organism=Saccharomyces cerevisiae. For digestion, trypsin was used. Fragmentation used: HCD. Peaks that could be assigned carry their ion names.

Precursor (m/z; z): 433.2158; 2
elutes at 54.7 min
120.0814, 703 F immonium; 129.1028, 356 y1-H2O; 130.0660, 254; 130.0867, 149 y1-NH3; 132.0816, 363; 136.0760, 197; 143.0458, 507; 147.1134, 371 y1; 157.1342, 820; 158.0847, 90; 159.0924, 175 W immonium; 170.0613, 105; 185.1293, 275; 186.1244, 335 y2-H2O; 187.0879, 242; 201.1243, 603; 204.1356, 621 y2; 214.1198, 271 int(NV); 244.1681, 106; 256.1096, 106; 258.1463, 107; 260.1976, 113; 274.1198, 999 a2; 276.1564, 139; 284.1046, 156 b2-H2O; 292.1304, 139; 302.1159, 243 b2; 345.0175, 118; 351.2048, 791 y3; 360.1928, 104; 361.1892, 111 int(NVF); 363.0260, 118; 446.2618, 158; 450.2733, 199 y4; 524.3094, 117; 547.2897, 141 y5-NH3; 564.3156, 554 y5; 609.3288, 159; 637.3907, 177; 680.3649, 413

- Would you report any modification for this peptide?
  No, none.

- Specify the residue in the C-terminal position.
  It is lysine (K).

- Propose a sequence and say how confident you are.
  DWNVFGK - 0.99

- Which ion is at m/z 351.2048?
  It is y3 at m/z 351.2048: the last 3 residues (FGK), charge 1+.